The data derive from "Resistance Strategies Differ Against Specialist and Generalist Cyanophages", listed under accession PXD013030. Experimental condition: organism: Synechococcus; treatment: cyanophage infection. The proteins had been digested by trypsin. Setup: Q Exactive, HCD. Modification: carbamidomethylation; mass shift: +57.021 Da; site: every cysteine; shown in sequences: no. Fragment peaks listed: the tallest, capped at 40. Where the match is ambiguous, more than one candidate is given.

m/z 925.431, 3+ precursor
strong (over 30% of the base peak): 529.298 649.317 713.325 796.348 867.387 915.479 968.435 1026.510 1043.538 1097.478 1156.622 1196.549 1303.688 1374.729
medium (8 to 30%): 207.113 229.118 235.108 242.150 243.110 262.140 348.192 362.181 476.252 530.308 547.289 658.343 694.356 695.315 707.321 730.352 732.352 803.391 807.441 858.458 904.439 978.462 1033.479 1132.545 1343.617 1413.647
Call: AGNFGPSVWDEGLTFVETAM(ox)SSGGS(fo)VK
ID confidence: doubtful, 15%
Also possible: AGNFGPSVWDEGLTFVETAM(ox)S(fo)SGGSVK, doubtful, 10%; AGNFGPSVWDEGLTFVETAM(ox)SS(fo)GGSVK, doubtful, 10%
Peaks accounted for (best match):
649.317 → y7
796.348 → y8
867.387 → y9
968.435 → y10
1097.478 → y11
1196.549 → y12
1343.617 → y13
243.110 → b3
730.352 → b8
732.352 → y8-CH4SO
803.391 → y9-CH4SO
904.439 → y10-CH4SO
1033.479 → y11-CH4SO
1132.545 → y12-CH4SO
713.325 → b8-NH3
1413.647 → b14-H2O
348.192 → int TFV